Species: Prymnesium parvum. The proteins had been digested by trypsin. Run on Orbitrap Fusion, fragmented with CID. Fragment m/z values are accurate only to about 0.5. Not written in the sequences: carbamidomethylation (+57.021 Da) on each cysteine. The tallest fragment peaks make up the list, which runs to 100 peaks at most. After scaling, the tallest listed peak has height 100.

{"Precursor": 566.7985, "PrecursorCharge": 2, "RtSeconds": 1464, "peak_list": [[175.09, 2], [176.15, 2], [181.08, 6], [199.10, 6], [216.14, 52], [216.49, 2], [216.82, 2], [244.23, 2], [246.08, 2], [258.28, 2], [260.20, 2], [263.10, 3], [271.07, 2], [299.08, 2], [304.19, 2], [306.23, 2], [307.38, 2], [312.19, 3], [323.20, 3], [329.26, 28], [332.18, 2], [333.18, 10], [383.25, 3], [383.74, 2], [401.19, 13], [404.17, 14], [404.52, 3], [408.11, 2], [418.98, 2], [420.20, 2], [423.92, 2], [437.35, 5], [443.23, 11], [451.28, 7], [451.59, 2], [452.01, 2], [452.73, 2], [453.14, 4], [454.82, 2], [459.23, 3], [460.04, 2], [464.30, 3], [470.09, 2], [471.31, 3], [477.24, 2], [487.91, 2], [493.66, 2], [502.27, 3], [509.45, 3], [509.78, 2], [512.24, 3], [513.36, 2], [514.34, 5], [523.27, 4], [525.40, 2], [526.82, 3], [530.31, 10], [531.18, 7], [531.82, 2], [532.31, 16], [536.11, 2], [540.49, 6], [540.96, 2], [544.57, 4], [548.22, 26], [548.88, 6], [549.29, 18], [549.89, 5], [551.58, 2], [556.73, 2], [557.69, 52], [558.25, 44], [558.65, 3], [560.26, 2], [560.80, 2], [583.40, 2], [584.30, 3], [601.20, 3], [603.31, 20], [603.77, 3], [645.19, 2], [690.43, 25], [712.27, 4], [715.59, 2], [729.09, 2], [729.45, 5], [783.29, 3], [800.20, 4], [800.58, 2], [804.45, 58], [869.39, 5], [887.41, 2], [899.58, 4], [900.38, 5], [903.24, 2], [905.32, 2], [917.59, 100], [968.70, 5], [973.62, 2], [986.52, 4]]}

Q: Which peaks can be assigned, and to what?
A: {"y(3)+ +SVK": 333.18, "y(4)+ +A": 404.17, "y(5)+ +Q": 532.31, "y(6)+ +A": 603.31, "y(7)+ +S": 690.43, "y(8)+ +N": 804.45, "y(9)+ +L": 917.59, "b(2)+ +SQ": 216.14, "b(3)+ +L": 329.26, "b(4)+ +N": 443.23, "b(5)+ +S": 530.31, "b(7)+ +AQ": 729.45, "b(9)+ +AS": 887.41, "b(10)+ +V": 986.52, "y(9)-H2O+": 899.58, "b(2)-NH3+": 199.10, "b(3)-NH3+": 312.19, "b(5)-H2O+": 512.24, "b(6)-H2O+": 583.40, "b(6)-NH3+": 584.30, "b(7)-NH3+": 712.27, "b(9)-H2O+": 869.39, "a(5)+": 502.27, "precursor-H2O++": 557.69}

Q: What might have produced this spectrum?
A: SQLNSAQASVK - confident